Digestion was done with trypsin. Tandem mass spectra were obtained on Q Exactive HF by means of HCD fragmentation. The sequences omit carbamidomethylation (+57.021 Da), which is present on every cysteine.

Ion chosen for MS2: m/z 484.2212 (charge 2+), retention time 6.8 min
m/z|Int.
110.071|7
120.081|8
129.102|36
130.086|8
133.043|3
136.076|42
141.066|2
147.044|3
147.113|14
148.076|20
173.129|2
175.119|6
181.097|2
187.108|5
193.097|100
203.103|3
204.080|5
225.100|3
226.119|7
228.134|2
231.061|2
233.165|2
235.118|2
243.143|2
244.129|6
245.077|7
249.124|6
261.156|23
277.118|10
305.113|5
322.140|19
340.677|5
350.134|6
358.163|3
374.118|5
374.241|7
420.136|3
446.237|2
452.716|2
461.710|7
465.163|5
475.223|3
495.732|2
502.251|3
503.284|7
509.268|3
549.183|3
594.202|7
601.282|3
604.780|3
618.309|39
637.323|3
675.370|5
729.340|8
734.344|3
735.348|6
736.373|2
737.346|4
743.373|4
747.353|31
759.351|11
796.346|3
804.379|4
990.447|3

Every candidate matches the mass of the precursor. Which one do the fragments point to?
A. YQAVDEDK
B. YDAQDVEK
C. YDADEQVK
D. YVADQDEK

The answer is C. Ion types: b and y; matched: 2 for A, 4 for B, 8 for C and 2 for D.

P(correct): 99%
Marked peaks: 129.102 (y1-H2O+), 130.086 (y1-NH3+), 136.076 (imm(Y)), 147.113 (y1+), 243.143 (y4-H2O++), 322.140 (a3+), 350.134 (b3+), 374.241 (y3+), 465.163 (b4+), 475.223 (precursor-H2O++), 503.284 (y4+), 594.202 (b5+), 601.282 (y5-NH3+), 618.309 (y5+), 804.379 (y7+)